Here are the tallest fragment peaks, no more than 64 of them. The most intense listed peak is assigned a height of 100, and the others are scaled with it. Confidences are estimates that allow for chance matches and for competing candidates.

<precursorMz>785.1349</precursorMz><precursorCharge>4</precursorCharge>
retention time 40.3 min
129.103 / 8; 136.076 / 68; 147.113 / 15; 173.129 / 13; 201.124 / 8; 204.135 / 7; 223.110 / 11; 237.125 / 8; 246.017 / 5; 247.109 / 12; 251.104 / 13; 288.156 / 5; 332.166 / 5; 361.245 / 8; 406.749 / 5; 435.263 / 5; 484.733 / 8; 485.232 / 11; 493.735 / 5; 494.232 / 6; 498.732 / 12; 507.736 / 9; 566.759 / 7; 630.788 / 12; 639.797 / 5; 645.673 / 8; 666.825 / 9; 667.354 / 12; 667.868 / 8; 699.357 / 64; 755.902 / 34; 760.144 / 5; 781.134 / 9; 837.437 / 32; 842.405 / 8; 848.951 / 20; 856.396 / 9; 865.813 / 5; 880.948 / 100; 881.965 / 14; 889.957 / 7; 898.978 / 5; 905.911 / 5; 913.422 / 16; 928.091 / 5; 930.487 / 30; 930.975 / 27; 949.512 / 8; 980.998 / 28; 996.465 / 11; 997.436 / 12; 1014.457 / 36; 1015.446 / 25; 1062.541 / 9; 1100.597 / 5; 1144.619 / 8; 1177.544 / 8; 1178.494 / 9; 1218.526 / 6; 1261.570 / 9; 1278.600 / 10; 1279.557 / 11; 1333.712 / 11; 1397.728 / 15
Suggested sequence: ANIRDNGDGTYTVSYLPDM[+15.9949]SGRYTITIK
Match probability: 90%
Mods: oxidation on M19 | Chemical formula: C135H213N37O47S | Precursor error: -1.0 ppm | Explained intensity: 67% | Residues the ladder does not order: A1-D8, P17-I25, T26-I27
Peak identities:
- 880.948: y15++
- 136.076: imm. Y
- 699.357: y12++
- 1014.457: b10
- 755.902: y13++
- 837.437: y14++
- 930.487: y16++
- 980.998: y17++
- 848.951: y15-CH4SO++
- 913.422: b9
- 147.113: y1
- 1397.728: y12
- 251.104: int(SY)
- 173.129: int(TV-CO)
- 630.788: b12-H2O++
- 498.732: b10-H2O++
- 997.436: b10-NH3
- 1333.712: y12-CH4SO
- 996.465: b10-H2O
- 223.110: int(SY-CO)
- 856.396: b8
- 507.736: b10++
- 1062.541: y18++
- 1177.544: b11
- 201.124: int(TV)
- 361.245: y3
- 129.103: y1-H2O
- 639.797: b12++
- 288.156: int(TVS)

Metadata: The sample derives from Homo sapiens. The digestion used trypsin. Note that fragmentation was by HCD.